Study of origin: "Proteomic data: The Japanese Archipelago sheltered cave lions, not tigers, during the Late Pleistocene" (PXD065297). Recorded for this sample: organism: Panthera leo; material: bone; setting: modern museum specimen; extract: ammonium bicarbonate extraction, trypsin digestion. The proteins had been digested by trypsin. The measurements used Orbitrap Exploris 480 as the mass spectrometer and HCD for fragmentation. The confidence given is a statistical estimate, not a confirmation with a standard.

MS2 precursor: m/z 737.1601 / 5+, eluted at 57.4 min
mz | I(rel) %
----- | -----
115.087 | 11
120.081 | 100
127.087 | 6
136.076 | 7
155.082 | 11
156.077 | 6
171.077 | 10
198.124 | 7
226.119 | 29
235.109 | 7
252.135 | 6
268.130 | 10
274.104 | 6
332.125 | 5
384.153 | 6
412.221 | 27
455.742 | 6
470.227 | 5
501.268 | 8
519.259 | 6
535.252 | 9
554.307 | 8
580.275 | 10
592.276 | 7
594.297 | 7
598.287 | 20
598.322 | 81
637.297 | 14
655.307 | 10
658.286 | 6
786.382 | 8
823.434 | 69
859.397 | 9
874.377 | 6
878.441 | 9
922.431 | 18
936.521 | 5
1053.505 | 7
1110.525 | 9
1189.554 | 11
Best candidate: TGDAGPVGPP[+15.9949]GPP[+15.9949]GP[+15.9949]PGPPGPPSGGFDFSFLPQPPQEK - speculative, 10% or TGDAGPVGPP[+15.9949]GP[+15.9949]PGPP[+15.9949]GPPGPPSGGFDFSFLPQPPQEK - speculative, 10% or TGDAGPVGPP[+15.9949]GP[+15.9949]PGPPGPP[+15.9949]GPPSGGFDFSFLPQPPQEK - speculative, 10% or none of these - fair, 70%
Too few site-determining ions to place the modification firmly.
Precursor neutral mass: 3680.764 Da
Peaks accounted for for the first candidate:
Imm-F 120.081
y5 598.322
y7 823.434
internal-PQ 226.119
y7(2+) 412.221
b7 598.287
b11 922.431
b8-H2O 637.297
b14 1189.554
internal-GP 155.082
internal-GPP[+15.9949] 268.130
b8 655.307
internal-P[+15.9949]G 171.077
b7-H2O 580.275
internal-PP[+15.9949]GPP[+15.9949]G 535.252
y4 501.268
internal-FS 235.109
internal-PQ-CO 198.124
internal-P[+15.9949]PGPPG 519.259
b3 274.104
internal-GP-CO 127.087
b5-H2O 384.153
internal-PGP 252.135
y8 936.521